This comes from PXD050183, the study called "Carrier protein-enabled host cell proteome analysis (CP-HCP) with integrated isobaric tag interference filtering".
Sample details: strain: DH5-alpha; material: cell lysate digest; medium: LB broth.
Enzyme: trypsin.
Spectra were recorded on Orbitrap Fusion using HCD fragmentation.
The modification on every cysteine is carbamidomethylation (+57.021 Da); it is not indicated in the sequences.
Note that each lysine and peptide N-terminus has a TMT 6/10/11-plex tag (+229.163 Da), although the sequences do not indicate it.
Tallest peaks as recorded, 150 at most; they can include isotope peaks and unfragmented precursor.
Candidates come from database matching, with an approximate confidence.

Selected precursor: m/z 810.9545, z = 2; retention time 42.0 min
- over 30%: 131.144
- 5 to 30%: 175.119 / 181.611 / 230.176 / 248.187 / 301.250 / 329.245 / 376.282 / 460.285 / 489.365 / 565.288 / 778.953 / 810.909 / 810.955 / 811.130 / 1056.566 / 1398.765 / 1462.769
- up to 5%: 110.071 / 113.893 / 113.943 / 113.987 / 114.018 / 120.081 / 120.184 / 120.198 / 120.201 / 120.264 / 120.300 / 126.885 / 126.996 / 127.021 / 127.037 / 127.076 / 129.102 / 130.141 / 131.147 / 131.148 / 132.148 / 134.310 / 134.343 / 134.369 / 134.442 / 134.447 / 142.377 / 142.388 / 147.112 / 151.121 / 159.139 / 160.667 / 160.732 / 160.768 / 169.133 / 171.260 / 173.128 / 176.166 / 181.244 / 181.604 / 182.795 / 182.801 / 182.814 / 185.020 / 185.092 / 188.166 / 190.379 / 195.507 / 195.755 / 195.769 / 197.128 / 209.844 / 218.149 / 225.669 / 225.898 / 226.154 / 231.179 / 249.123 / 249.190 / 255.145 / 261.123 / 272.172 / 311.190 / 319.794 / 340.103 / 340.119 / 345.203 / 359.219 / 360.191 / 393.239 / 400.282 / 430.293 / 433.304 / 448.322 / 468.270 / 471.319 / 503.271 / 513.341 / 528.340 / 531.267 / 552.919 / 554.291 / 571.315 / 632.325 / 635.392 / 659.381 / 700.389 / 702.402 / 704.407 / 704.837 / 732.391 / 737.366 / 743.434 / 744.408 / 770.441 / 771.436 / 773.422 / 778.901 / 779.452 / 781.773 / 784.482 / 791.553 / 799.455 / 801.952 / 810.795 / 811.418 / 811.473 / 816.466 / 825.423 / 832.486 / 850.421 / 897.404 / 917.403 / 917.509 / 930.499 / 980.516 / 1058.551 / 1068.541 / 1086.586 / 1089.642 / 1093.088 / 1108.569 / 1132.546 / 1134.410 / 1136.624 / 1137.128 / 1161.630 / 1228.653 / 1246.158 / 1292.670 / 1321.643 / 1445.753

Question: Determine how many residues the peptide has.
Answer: A total of 9 residues.

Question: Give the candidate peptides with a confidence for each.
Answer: VMPFFEQHK, probability 0.99

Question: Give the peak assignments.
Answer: [(131.144, "reporter ion"), (810.955, "prec++"), (329.245, "b1"), (376.282, "y1"), (301.250, "a1"), (460.285, "b2"), (1161.630, "y7"), (1292.670, "y8"), (110.071, "H immonium"), (513.341, "y2"), (130.141, "reporter ion"), (980.516, "b6"), (770.441, "y4"), (917.509, "y5"), (120.081, "F immonium"), (704.407, "b4"), (132.148, "reporter ion isotope"), (801.952, "prec-H2O++"), (131.148, "reporter ion"), (1108.569, "b7"), (131.147, "reporter ion")]

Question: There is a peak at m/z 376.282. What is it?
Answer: m/z 376.282 is assigned as y1, that is, the last residue (K), charge 1+.

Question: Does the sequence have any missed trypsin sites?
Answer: The peptide contains none.

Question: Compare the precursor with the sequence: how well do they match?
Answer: m/z calculated: 810.9523. Resulting error: +2.8 ppm.

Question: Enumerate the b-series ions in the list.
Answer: b1, b2, b4, b6 and b7.